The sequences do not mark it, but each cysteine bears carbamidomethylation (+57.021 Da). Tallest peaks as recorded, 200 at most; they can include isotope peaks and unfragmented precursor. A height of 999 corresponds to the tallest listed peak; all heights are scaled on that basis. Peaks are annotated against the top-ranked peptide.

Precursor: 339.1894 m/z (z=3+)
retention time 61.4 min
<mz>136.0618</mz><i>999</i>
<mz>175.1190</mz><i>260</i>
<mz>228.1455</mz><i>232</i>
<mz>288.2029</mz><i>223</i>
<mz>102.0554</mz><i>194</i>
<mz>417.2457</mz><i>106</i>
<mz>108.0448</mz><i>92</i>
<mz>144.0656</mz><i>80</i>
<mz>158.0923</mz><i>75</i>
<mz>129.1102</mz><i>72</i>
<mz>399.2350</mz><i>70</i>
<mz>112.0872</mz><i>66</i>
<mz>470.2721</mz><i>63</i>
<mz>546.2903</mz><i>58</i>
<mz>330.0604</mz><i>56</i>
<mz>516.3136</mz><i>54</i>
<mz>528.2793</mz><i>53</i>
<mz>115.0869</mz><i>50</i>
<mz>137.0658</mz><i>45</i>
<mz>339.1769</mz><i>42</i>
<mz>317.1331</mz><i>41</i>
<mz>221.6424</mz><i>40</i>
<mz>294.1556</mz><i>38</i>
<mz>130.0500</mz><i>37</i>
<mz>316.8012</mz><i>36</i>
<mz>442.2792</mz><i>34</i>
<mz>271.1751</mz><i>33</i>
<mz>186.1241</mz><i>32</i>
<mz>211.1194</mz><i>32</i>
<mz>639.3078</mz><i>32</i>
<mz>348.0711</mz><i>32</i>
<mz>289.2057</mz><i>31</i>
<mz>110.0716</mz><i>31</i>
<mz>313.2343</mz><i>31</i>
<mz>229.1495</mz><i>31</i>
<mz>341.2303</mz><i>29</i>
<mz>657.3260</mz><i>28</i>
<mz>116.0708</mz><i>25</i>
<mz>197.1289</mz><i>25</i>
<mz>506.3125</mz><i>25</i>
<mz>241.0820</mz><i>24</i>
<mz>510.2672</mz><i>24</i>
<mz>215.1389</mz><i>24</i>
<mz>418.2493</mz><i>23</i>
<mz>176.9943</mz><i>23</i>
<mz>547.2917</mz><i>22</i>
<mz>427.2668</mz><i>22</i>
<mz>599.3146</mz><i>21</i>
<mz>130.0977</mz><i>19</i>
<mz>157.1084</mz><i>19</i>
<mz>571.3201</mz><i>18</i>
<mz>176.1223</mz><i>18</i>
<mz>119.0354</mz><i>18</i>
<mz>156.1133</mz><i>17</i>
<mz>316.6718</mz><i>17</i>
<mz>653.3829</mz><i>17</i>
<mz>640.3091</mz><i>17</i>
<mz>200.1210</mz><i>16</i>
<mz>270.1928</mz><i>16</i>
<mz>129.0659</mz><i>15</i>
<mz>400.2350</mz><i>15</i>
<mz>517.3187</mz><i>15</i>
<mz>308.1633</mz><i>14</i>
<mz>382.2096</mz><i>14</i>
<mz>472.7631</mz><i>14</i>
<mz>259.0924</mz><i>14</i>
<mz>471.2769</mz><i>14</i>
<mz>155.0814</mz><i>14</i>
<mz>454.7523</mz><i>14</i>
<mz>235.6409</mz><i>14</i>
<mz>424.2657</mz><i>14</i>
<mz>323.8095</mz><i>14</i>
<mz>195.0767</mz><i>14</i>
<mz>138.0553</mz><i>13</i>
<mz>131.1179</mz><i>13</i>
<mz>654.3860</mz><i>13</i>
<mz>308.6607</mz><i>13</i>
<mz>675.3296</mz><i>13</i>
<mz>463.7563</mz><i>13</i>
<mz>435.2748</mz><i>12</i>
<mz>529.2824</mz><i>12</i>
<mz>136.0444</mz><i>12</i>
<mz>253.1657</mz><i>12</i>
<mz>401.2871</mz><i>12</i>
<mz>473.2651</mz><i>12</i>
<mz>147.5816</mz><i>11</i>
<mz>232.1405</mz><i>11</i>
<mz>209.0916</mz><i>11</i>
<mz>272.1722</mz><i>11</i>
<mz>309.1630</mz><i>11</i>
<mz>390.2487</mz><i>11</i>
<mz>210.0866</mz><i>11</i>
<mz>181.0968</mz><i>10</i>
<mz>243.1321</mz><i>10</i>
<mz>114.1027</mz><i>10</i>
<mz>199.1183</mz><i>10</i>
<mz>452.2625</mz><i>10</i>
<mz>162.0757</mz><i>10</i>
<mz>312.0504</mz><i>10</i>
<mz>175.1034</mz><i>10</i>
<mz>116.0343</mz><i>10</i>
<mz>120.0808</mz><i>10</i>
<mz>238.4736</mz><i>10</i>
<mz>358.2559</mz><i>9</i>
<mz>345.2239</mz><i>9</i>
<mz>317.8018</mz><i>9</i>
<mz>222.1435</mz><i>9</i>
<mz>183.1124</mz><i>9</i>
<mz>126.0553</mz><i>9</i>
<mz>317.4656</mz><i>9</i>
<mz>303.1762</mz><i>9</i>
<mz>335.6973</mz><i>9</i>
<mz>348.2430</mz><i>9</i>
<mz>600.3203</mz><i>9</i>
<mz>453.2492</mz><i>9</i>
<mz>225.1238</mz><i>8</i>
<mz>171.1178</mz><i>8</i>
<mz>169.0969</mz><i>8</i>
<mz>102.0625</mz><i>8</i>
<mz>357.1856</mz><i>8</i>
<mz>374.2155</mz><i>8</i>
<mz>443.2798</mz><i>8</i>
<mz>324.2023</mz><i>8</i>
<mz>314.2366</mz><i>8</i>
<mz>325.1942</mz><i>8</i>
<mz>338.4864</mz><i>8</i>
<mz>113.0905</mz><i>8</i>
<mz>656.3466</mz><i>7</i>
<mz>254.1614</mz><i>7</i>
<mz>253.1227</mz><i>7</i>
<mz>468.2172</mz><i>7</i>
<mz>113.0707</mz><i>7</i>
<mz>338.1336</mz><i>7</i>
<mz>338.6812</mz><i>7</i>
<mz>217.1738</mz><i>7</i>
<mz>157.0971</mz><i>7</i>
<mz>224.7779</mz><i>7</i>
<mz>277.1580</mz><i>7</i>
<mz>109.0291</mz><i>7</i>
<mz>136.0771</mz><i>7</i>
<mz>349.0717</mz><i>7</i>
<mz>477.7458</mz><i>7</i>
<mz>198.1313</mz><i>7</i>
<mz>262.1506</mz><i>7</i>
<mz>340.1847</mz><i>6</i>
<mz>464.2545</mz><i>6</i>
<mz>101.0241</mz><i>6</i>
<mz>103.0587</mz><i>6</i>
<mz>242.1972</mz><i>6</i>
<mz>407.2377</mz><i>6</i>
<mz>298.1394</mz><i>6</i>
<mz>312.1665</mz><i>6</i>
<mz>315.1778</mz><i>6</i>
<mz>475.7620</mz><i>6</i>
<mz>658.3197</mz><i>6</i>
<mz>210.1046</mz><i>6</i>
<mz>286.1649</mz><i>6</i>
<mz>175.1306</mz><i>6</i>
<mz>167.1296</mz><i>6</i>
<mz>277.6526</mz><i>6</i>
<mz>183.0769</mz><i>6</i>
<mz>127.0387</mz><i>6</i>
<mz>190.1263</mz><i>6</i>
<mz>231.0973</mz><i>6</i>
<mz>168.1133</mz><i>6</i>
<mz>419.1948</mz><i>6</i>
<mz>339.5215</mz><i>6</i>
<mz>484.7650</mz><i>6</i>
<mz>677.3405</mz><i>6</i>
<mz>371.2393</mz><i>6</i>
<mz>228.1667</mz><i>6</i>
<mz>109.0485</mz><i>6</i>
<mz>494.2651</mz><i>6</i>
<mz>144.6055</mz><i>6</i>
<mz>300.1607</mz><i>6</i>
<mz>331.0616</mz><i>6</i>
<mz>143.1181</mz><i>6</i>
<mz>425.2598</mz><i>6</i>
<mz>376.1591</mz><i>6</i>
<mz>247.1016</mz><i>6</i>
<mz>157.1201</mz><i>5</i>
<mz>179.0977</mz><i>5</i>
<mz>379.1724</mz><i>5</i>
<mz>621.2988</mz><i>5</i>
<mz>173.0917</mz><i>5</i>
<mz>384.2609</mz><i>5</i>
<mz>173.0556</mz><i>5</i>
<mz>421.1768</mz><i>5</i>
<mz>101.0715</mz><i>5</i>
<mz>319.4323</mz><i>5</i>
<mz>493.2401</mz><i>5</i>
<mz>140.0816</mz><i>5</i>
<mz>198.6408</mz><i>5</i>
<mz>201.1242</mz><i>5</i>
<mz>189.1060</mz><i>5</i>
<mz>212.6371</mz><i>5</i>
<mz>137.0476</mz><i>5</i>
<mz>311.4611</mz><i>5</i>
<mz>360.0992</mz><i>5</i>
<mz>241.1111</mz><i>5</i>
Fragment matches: 175.1190 y(1)+, 288.2029 y(2)+, 144.6055 y(2)++, 417.2457 y(3)+, 546.2903 y(4)+, 675.3296 y(5)+, 228.1455 b(2)+, 341.2303 b(3)+, 171.1178 b(3)++, 470.2721 b(4)+, 235.6409 b(4)++, 599.3146 b(5)+, 300.1607 b(5)++, 157.1084 y(1)-H2O+, 158.0923 y(1)-NH3+, 270.1928 y(2)-H2O+, 271.1751 y(2)-NH3+, 399.2350 y(3)-H2O+, 200.1210 y(3)-H2O++, 528.2793 y(4)-H2O+, 657.3260 y(5)-H2O+, 211.1194 b(2)-NH3+, 324.2023 b(3)-NH3+, 452.2625 b(4)-H2O+, 453.2492 b(4)-NH3+, 313.2343 a(3)+, 442.2792 a(4)+, 571.3201 a(5)+, 102.0554 immonium E, 112.0872 immonium R-NH3, 103.0587 immonium E isotope, 113.0905 immonium R-NH3 isotope, 176.1223 y(1)+ isotope, 229.1495 b(2)+ isotope, 289.2057 y(2)+ isotope, 314.2366 a(3)+ isotope, 400.2350 y(3)-H2O+ isotope, 418.2493 y(3)+ isotope, 443.2798 a(4)+ isotope, 471.2769 b(4)+ isotope, 529.2824 y(4)-H2O+ isotope, 547.2917 y(4)+ isotope, 600.3203 b(5)+ isotope
Putative peptide: RALEEEIR, probability 99%
Theoretical neutral mass: 1014.5458 Da | Intensity explained: 38% | Bond coverage: 6 of 7 | Protein's organism: Homo sapiens | Measured neutral mass: 1014.546 Da | Cleavage: one end was not made by the enzyme | Order not fixed by the main ion series: R1-A2

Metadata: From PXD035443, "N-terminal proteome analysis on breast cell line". Species: Homo sapiens. The sample was digested using trypsin. Acquisition details: instrument Q Exactive, fragmentation HCD.